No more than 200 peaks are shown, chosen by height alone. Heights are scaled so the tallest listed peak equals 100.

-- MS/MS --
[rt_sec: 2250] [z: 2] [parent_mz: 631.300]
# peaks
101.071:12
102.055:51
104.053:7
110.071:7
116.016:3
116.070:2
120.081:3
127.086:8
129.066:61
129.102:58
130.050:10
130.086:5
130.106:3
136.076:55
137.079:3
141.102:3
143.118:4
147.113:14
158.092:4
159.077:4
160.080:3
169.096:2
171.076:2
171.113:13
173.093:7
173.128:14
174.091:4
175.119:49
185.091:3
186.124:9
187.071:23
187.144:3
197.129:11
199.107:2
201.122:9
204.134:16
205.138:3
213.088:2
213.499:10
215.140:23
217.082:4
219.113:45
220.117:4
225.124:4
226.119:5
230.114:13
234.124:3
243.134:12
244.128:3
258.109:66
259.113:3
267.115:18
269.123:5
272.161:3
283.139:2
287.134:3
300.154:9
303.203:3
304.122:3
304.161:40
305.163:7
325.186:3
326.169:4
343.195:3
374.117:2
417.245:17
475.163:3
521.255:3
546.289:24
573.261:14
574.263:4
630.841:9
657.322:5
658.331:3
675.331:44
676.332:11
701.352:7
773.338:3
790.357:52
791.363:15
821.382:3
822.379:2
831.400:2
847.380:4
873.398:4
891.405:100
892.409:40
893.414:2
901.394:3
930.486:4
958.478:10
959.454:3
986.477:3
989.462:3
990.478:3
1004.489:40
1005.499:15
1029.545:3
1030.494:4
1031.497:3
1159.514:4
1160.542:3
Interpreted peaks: 175.12 y1, 304.16 y2, 417.25 y3, 546.29 y4, 675.33 y5, 790.36 y6, 891.41 y7, 1004.49 y8, 129.07 b2, 258.11 b3, 158.09 y1-17, 287.13 y2-17, 657.32 y5-18, 773.34 y6-17, 873.40 y7-18, 986.48 y8-18, 101.07 a2, 230.11 a3, 159.08 int. GE-28, 187.07 int. GE, 187.14 int. LT-28, 197.13 int. LT-18, 215.14 int. LT, 217.08 int. TD, 225.12 int. EL-18, 243.13 int. EL, 300.15 int. GEL, 374.12 int. DEE, 475.16 int. TDEE, 102.06 imm. E, 259.11 b3 M+1, 305.16 y2 M+1, 676.33 y5 M+1, 791.36 y6 M+1, 892.41 y7 M+1, 893.41 y7 M+2, 1005.50 y8 M+1
Possible sequences:
* AGELTDEEIER [0.99]
Elemental formula: C51H84N14O23
Explained intensity: 62%
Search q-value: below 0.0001
Residues whose order the peaks leave open: A1-G2

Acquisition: In terms of species, the sample is from Dreissena polymorpha. Protein digestion was performed with trypsin. Instrument for these spectra: Q Exactive HF.